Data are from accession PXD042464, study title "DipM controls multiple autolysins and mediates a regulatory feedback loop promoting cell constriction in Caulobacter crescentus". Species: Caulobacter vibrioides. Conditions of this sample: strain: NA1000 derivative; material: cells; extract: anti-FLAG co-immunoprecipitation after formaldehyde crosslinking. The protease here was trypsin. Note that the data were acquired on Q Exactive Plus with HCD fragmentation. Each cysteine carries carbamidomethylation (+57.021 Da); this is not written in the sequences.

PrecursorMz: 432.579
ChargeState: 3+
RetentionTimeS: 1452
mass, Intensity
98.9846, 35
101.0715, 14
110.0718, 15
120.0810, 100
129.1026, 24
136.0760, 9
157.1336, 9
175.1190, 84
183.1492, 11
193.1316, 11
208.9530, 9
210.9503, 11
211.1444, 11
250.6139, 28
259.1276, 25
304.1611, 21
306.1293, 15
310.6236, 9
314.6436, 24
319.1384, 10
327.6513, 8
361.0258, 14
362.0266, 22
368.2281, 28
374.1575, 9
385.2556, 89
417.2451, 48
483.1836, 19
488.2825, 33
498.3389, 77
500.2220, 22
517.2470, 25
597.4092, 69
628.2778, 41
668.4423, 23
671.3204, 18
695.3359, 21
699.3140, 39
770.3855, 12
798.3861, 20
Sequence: NRDNQAVLPLR (99%)
PTMs: none
Formula: C54H94N20O17
Explained intensity: 57%
Bonds covered: 6 of 10
From protein: DNA gyrase subunit B (gyrB, B8GXQ0)
Organism: Caulobacter vibrioides
Measured neutral mass: 1294.715 Da
Assignments: 101.07 (immonium Q) | 175.12 (y1) | 183.15 (internal LP-CO) | 193.13 (y3++) | 211.14 (internal LP) | 250.61 (b4++) | 306.13 (b5-NH3++) | 314.64 (b5++) | 368.23 (y3-NH3) | 385.26 (y3) | 498.34 (y4) | 500.22 (b4) | 597.41 (y5) | 628.28 (b5) | 668.44 (y6) | 671.32 (a6) | 699.31 (b6) | 770.39 (a7) | 798.39 (b7)